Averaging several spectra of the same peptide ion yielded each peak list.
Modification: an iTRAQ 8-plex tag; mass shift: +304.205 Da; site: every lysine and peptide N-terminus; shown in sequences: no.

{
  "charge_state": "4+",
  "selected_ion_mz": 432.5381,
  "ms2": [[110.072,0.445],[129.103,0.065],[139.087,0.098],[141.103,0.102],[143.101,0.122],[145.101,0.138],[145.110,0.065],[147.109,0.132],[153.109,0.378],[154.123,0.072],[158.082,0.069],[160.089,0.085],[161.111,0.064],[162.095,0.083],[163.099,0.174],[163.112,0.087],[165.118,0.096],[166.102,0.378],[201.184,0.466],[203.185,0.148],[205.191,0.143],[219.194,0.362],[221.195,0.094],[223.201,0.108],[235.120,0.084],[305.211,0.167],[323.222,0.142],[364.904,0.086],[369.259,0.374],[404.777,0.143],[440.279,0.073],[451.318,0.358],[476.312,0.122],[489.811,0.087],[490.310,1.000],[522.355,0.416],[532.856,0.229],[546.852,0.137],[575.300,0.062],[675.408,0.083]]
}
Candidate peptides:
#1 KAGNLIAK: 0.99
Backbone bonds with an ion: 6 of 7 | Protein match: Nus factor SuhB (suhB, P0ADG4) | Residues: 14-21
Fragment ions: 305.211 [whole tag] | 369.259 [b1++] | 404.777 [b2++] | 451.318 [y1] | 490.310 [b4++] | 522.355 [y2] | 546.852 [b5++]

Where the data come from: Taxonomy: Escherichia coli. Fragmented by HCD.